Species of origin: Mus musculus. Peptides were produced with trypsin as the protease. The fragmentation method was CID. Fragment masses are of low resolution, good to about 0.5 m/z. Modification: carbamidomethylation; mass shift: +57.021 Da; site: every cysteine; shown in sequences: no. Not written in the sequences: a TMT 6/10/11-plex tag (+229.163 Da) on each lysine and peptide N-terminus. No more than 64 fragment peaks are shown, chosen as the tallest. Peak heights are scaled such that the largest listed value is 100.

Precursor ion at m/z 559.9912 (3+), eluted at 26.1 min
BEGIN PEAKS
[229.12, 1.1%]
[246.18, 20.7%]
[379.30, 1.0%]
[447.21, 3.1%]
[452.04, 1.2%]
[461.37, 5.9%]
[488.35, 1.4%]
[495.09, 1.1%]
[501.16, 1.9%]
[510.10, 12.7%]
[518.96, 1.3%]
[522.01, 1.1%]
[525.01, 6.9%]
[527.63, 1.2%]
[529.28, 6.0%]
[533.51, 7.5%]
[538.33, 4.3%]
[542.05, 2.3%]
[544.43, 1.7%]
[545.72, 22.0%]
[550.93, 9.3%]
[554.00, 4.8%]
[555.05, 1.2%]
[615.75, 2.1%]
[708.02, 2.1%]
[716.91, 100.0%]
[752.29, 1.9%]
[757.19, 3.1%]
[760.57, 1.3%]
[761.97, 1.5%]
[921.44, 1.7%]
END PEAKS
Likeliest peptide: RHPSTLPVISDAR
P(correct): 90%
Chemical formula: C70[13C]4H125N22[15N]O21
Calculated monoisotopic mass: 1676.9525 Da
Precursor mass error: -0.4 ppm
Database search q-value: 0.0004
Protein: Actin-binding protein WASF1 (Wasf1, Q8R5H6)
Organism: Mus musculus
Measured neutral mass: 1676.952 Da
Stretches of unproven order: R1-L6, V8-I9, S10-D11, A12-R13
Peaks accounted for:
BEGIN PEAKS
[229.12, 1.1%] [unassigned]
[246.18, 20.7%] [y2]
[379.30, 1.0%] [unassigned]
[447.21, 3.1%] [unassigned]
[452.04, 1.2%] [unassigned]
[461.37, 5.9%] [b6^2]
[488.35, 1.4%] [unassigned]
[495.09, 1.1%] [unassigned]
[501.16, 1.9%] [unassigned]
[510.10, 12.7%] [b7^2]
[518.96, 1.3%] [unassigned]
[522.01, 1.1%] [unassigned]
[525.01, 6.9%] [unassigned]
[527.63, 1.2%] [unassigned]
[529.28, 6.0%] [unassigned]
[533.51, 7.5%] [unassigned]
[538.33, 4.3%] [unassigned]
[542.05, 2.3%] [unassigned]
[544.43, 1.7%] [unassigned]
[545.72, 22.0%] [unassigned]
[550.93, 9.3%] [unassigned]
[554.00, 4.8%] [p-H2O^3]
[555.05, 1.2%] [unassigned]
[615.75, 2.1%] [b9^2]
[708.02, 2.1%] [b11-H2O^2]
[716.91, 100.0%] [b11^2]
[752.29, 1.9%] [unassigned]
[757.19, 3.1%] [y7]
[760.57, 1.3%] [unassigned]
[761.97, 1.5%] [unassigned]
[921.44, 1.7%] [b6]
END PEAKS